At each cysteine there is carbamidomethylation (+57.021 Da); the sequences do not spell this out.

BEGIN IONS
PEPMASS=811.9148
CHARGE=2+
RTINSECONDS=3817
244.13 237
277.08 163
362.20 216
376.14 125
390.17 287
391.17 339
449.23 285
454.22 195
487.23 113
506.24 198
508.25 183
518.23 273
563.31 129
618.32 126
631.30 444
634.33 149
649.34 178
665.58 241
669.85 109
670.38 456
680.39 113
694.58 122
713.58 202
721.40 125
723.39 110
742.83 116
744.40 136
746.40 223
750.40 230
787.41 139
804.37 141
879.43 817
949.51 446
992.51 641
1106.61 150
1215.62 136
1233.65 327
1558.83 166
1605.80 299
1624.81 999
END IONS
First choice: M[+15.9949]EIQLLETSLSTNK
Certainty: 0.99
Modifications: oxidation on M1; Formula: C68H119N17O26S; Error: -5.1 ppm; Intensity explained: 46%; From protein: Angiopoietin-4 (ANGPT4, Q24K15); Location: 163-176; Protein's organism: Bos taurus; Neutral mass: 1621.815 Da
Assignments:
y2-NH3+	244.13
b2+	277.08
y3+	362.20
b3+	390.17
y4+	449.23
b4-CH4SO+	454.22
b4+	518.23
b5+	631.30
y6+	649.34
b6-CH4SO+	680.39
b6+	744.40
y7+	750.40
y8+	879.43
y9+	992.51
y11-H2O+	1215.62
y11+	1233.65

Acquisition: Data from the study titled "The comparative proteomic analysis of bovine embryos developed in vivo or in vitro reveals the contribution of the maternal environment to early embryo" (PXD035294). This sample is of Bos taurus origin. Experimental condition: material: pool of 4 embryos; time: 8-12 cell stage. Digestion protease: trypsin. Tandem mass spectra were obtained on timsTOF.